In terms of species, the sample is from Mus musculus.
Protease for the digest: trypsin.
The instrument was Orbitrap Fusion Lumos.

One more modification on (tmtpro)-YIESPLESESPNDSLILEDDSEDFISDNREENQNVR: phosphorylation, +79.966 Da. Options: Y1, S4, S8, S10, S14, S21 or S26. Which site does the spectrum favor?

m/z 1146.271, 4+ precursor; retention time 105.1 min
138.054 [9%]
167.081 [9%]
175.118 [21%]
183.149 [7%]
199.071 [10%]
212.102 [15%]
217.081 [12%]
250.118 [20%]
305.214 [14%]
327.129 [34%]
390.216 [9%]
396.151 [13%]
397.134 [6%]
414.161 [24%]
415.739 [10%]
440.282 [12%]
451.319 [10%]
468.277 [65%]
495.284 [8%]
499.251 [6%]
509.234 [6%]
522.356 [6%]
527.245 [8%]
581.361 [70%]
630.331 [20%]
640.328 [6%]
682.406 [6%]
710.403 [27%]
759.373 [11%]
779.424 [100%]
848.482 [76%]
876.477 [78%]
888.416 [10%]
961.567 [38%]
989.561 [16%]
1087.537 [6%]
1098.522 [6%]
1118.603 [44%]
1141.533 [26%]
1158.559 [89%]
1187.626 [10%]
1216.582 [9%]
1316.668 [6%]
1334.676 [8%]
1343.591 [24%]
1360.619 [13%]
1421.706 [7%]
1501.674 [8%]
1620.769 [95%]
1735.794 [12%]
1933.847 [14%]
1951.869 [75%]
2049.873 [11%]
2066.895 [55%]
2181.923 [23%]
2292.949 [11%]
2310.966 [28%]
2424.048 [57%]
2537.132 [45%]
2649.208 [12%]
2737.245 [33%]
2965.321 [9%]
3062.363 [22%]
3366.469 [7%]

Assigned site S4: (tmtpro)-YIES(ph)PLESESPNDSLILEDDSEDFISDNREENQNVR. Judged by b1+ at 468.277, b2+ at 581.361 and b3+ at 710.403, the fit is to S4 and not to Y1. The observation of b6+ at 1087.537, b7+ at 1216.582 and y29+ at 3366.469 is consistent with S4 and inconsistent with S8. b6+ at 1087.537, b7+ at 1216.582 and y29+ at 3366.469 can be matched with the modification on S4, but not with it on S10.

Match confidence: firm
Fragment annotation:
- b4-H3PO4+, 779.424
- y13+, 1620.769
- y9+, 1158.559
- b5-H3PO4+, 876.477
- y16+, 1951.869
- b2+, 581.361
- b1+, 468.277
- y20+, 2424.048
- y17+, 2066.895
- y21+, 2537.132
- b7-H3PO4+, 1118.603
- int(PND), 327.129
- y23+, 2737.245
- y19+, 2310.966
- b3+, 710.403
- y9-NH3+, 1141.533
- y11-NH3+, 1343.591
- int(SPND), 414.161
- y18+, 2181.923
- y1+, 175.118
- y5+, 630.331
- b6-H3PO4+, 989.561
- int(PN), 212.102
- y16-H2O+, 1933.847
- intact tag, 305.214
- y11+, 1360.619
- a1+, 440.282
- y14+, 1735.794
- int(ES), 217.081
- y17-NH3+, 2049.873
- y6+, 759.373
- y19-H2O+, 2292.949
- int(ES-H2O), 199.071
- y7+, 888.416
- b7+, 1216.582
- b10-H2O+, 1501.674
- int(PNDSL), 527.245
- b9-H3PO4+, 1334.676
- b10-H3PO4+, 1421.706
- y29+, 3366.469
- b6+, 1087.537
- int(PNDSLI), 640.328
- a3+, 682.406